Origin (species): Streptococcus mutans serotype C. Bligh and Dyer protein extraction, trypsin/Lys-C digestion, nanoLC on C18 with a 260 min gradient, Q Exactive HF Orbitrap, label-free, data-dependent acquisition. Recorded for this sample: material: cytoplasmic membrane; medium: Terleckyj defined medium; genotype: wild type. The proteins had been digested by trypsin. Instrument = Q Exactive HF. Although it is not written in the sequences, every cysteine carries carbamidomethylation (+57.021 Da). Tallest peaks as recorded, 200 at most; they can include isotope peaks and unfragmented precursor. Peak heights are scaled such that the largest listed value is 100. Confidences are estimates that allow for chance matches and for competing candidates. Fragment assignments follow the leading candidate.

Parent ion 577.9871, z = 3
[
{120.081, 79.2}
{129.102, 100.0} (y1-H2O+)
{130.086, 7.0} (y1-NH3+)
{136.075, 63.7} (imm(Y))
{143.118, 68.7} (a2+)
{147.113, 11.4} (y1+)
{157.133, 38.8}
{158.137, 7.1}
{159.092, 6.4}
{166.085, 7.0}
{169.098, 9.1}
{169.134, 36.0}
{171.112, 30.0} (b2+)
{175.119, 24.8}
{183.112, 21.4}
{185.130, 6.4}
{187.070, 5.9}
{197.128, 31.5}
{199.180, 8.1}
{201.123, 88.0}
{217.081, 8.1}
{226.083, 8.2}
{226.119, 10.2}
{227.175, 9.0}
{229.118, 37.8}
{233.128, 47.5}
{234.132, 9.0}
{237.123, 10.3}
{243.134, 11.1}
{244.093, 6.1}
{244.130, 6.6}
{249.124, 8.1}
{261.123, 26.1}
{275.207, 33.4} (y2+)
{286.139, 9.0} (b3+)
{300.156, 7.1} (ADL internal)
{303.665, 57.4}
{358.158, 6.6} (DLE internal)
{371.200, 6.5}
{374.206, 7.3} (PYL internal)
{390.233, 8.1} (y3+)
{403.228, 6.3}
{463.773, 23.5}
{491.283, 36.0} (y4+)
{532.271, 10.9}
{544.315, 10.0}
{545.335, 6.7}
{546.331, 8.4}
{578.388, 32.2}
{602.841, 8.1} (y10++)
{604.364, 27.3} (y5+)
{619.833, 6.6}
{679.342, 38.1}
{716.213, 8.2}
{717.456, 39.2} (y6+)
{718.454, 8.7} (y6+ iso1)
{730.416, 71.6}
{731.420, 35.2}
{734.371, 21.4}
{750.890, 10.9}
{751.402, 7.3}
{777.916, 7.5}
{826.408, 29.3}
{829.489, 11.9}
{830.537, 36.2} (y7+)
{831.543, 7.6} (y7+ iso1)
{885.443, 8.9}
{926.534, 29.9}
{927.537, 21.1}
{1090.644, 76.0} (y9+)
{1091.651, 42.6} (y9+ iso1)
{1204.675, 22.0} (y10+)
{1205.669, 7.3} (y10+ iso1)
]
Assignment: VADLENPYLLITDKK (confidence 0.99)
Mods: none
Formula: C79H130N18O25
Calculated monoisotopic mass: 1730.9455 Da
Explained intensity: 39%
Backbone bonds with an ion: 11 of 14
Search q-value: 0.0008
Taxon: Streptococcus mutans
Neutral mass: 1730.939 Da
Order not fixed by the main ion series: V1-A2, L4-E5, P7-Y8